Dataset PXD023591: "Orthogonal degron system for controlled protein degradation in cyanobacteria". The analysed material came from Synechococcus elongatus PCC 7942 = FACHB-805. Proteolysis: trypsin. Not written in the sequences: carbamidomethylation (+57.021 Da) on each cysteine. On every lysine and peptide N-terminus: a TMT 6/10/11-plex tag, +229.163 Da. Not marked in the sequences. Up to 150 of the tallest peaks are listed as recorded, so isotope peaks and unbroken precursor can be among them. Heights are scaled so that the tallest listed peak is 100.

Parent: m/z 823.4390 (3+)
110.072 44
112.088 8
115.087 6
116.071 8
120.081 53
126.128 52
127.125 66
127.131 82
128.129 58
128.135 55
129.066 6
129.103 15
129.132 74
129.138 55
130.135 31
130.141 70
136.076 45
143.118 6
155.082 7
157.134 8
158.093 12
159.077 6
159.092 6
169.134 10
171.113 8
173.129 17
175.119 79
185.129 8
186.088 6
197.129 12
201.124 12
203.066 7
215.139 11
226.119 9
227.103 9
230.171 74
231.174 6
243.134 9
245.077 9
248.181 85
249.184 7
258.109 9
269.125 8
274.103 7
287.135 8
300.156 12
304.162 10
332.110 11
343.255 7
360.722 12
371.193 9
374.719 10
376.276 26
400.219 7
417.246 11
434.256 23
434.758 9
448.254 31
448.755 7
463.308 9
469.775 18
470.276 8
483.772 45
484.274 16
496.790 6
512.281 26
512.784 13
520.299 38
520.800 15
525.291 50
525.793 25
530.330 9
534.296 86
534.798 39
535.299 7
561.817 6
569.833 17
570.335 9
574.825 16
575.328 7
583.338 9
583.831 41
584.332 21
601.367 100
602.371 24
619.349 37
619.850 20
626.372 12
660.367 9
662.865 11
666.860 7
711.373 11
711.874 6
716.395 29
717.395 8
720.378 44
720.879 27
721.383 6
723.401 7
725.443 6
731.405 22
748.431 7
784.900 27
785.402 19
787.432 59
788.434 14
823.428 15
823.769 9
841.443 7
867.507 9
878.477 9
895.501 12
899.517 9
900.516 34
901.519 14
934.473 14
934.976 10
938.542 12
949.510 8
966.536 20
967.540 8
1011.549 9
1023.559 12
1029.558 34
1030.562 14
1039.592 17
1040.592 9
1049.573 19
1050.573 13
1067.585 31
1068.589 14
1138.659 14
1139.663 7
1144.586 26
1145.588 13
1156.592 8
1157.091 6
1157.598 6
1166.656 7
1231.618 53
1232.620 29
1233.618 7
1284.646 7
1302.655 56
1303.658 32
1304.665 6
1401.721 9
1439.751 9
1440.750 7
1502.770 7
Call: SRGFAFATVASDELADALIER (prob. 99%)
Elemental formula: C106[13C]4H175N28[15N]O35
Mass error: +1.7 ppm
Intensity explained: 80%
Cleavages seen: 16 of 20
Measured neutral mass: 2467.295 Da
Peak identities: 175.119 y1 +R; 304.162 y2 +E; 417.246 y3 +I; 601.367 y5 +AL; 716.395 y6 +D; 787.432 y7 +A; 900.516 y8 +L; 1029.558 y9 +E; 1144.586 y10 +D; 1231.618 y11 +S; 1302.655 y12 +A; 1401.721 y13 +V; 1502.770 y14 +T; 530.330 b3 +SRG; 748.431 b5 +FA; 374.719 b5^2; 895.501 b6 +F; 448.254 b6^2; 966.536 b7 +A; 483.772 b7^2; 1067.585 b8 +T; 534.296 b8^2; 1166.656 b9 +V; 583.831 b9^2; 619.349 b10^2 +A; 662.865 b11^2 +S; 1439.751 b12 +D; 720.378 b12^2; 784.900 b13^2 +E; 841.443 b14^2 +L; 934.473 b16^2 +AD; 158.093 y1-NH3; 287.135 y2-NH3; 400.219 y3-NH3; 1011.549 y9-H2O; 1284.646 y12-H2O; 660.367 b4-NH3; 731.405 b5-NH3; 878.477 b6-NH3; 949.510 b7-NH3; 1049.573 b8-H2O; 525.291 b8-H2O^2; 574.825 b9-H2O^2; 711.373 b12-H2O^2; 867.507 a6; 938.542 a7; 1039.592 a8; 1138.659 a9; 143.118 int. VA-CO; 157.134 int. LA-CO; 159.077 int. AS; 171.113 int. VA; 173.129 int. TV-CO; 185.129 int. LA; 201.124 int. TV; 203.066 int. SD; 215.139 int. EL-CO; 243.134 int. EL; 245.077 int. DE; 258.109 int. ADA; 274.103 int. ASD; 300.156 int. LAD; 332.110 int. SDE; 371.193 int. LADA; 112.088 Imm-R-NH3; 120.081 Imm-F; 230.171 intact tag; 126.128 reporter ion; 127.125 reporter ion; 127.131 reporter ion; 128.129 reporter ion; 128.135 reporter ion; 129.132 reporter ion; 129.138 reporter ion; 130.135 reporter ion; 130.141 reporter ion; 231.174 intact tag iso1; 448.755 b6^2 iso1; 484.274 b7^2 iso1; 525.793 b8-H2O^2 iso1; 534.798 b8^2 iso1; 535.299 b8^2 iso2; 575.328 b9-H2O^2 iso1; 584.332 b9^2 iso1; 602.371 y5 iso1; 619.850 b10^2 iso1; 711.874 b12-H2O^2 iso1; 717.395 y6 iso1; 720.879 b12^2 iso1; 721.383 b12^2 iso2; 785.402 b13^2 iso1; 788.434 y7 iso1; 901.519 y8 iso1; 934.976 b16^2 iso1; 967.540 b7 iso1; 1030.562 y9 iso1; 1040.592 a8 iso1; 1050.573 b8-H2O iso1; 1068.589 b8 iso1; 1139.663 a9 iso1; 1145.588 y10 iso1; 1232.620 y11 iso1; 1233.618 y11 iso2; 1303.658 y12 iso1; 1304.665 y12 iso2; 1440.750 b12 iso1